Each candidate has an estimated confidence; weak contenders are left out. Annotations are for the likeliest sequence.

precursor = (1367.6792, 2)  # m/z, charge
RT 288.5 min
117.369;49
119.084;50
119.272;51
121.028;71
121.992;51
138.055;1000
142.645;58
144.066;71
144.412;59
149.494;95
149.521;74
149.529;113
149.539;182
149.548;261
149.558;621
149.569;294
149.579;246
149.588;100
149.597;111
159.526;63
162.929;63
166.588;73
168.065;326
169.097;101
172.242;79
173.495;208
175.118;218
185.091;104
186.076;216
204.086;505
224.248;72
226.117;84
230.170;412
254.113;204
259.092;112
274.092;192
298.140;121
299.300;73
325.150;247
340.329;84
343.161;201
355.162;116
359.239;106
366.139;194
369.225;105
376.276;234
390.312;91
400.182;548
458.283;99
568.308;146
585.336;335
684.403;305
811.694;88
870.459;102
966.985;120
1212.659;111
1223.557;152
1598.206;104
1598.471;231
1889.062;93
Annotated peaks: 175.12 y1, 359.24 y3, 585.34 y5, 684.40 y6, 870.46 y8, 1212.66 y12, 185.09 b2, 343.16 b4, 400.18 b5, 568.31 y5-NH3, 254.11 b3-H2O, 325.15 b4-H2O, 226.12 internal GAP, 298.14 internal PAE, 355.16 internal PAEG
Sequences that fit:
* [+42.0106]-AASAGAPAPAEGSEEALASALADVPELAR: 90%
Modified residues: acetylation on the N-terminus
Elemental formula: C116H188N32O44
Theoretical neutral mass: 2733.3457 Da
Share of listed intensity explained: 28%
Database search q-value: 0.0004
Neutral mass: 2733.344 Da
Residues whose order the peaks leave open: A1-A2, S3-A4, A6-L17, A18-L21, A22-D23, P25-E26, L27-A28

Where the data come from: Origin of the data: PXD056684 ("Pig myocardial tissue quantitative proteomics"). Origin (species): Sus scrofa domesticus. Sample conditions: strain: Large White; material: myocardial tissue. Protease for the digest: trypsin. Instrument used: Orbitrap Fusion. Fragmentation used: HCD.